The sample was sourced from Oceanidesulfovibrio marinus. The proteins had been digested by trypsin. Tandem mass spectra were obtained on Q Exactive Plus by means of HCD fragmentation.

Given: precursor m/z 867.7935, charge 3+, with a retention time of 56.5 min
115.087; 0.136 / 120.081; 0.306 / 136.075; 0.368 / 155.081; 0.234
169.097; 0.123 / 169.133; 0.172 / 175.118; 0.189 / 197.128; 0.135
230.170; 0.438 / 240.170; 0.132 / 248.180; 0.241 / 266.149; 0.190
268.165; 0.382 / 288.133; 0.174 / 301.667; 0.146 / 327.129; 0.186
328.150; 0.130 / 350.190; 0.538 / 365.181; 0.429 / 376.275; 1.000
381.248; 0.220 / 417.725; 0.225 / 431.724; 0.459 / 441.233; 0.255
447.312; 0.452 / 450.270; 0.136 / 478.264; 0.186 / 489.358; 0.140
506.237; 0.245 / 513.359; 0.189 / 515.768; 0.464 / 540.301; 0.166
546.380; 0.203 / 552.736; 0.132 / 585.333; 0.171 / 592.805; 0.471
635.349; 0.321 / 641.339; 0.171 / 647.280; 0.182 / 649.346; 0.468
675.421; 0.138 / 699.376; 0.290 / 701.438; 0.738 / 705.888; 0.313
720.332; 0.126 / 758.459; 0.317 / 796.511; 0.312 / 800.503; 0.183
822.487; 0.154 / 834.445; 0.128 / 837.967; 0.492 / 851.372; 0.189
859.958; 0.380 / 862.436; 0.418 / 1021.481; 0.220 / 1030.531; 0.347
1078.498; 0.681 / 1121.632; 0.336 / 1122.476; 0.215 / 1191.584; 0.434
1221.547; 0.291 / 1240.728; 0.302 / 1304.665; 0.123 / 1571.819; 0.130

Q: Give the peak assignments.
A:
175.118: y1 +R
506.237: y4 +EAM
720.332: y6 +VD
851.372: y7 +M
1021.481: y9 +GI
1078.498: y10 +G
1191.584: y11 +L
1304.665: y12 +L
1571.819: y15 +PGL
585.333: b3 +(+229.16)-AFH
699.376: b4 +N
350.190: b4^2+
862.436: b5 +Y
431.724: b5^2+
1030.531: b7 +PA
515.768: b7^2+
592.805: b9^2+ +PG
649.346: b10^2+ +L
705.888: b11^2+ +L
834.445: a5
266.149: internal PAP
268.165: internal PGL
381.248: internal PGLL
120.081: Imm-F
136.075: Imm-Y
230.170: intact tag

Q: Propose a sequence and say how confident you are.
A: {"(+229.16)-AFHNYPAPGLLLGGIMVDEAMR": "99%"}

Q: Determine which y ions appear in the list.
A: y1, y4, y6, y7, y9, y10, y11, y12 and y15.

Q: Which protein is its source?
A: Trehalose-binding protein (DQK91_15315, A0A6P1ZDQ5), residues 32 to 53; number of other genes with the same peptide: 1.